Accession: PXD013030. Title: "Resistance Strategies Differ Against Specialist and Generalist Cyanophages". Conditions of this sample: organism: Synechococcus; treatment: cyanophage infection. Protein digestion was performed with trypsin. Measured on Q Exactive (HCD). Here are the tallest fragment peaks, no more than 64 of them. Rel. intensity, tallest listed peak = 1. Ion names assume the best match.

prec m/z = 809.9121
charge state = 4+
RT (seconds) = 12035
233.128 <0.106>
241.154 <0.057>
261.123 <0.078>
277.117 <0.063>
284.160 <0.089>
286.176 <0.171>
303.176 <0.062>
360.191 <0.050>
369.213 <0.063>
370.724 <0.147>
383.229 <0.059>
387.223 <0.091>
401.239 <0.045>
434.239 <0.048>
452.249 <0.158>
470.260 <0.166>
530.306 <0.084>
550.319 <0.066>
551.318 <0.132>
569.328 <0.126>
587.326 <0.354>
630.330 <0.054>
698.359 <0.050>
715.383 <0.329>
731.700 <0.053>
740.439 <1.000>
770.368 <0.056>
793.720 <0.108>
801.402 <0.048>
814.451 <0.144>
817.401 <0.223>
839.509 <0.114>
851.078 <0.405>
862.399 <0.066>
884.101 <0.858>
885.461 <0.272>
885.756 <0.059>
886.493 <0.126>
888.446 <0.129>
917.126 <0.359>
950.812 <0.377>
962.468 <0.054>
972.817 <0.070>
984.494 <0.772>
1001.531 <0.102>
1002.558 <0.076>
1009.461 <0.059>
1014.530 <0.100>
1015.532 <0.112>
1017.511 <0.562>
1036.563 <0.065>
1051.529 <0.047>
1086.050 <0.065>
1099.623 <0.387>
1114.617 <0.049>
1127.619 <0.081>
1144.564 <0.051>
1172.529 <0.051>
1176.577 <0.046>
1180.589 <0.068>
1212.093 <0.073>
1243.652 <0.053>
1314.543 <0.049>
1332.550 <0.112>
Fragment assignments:
* 286.176 = b3
* 303.176 = y2
* 369.213 = b4-H2O
* 387.223 = b4
* 401.239 = internal VVTT
* 470.260 = b5-H2O
* 530.306 = y4
* 569.328 = b6-H2O
* 587.326 = y5
* 698.359 = y6-NH3
* 715.383 = y6
* 731.700 = y20³⁺
* 793.720 = y22³⁺
* 814.451 = y7
* 817.401 = y23³⁺
* 851.078 = y24³⁺
* 884.101 = y25³⁺
* 917.126 = y26³⁺
* 950.812 = y27³⁺
* 984.494 = y28³⁺
* 1014.530 = y9
* 1015.532 = y9+i
* 1017.511 = y29³⁺
* 1127.619 = y10
* 1176.577 = b23²⁺
* 1212.093 = b24²⁺
* 1243.652 = b14
Sequence: SVVTTVVTAADAAGRFPSQNDLEAVQGNIQR and a sodium ion in place of a proton (+21.982 Da), position not fixed by the fragments (confidence 90%)
Neutral mass: 3235.619 Da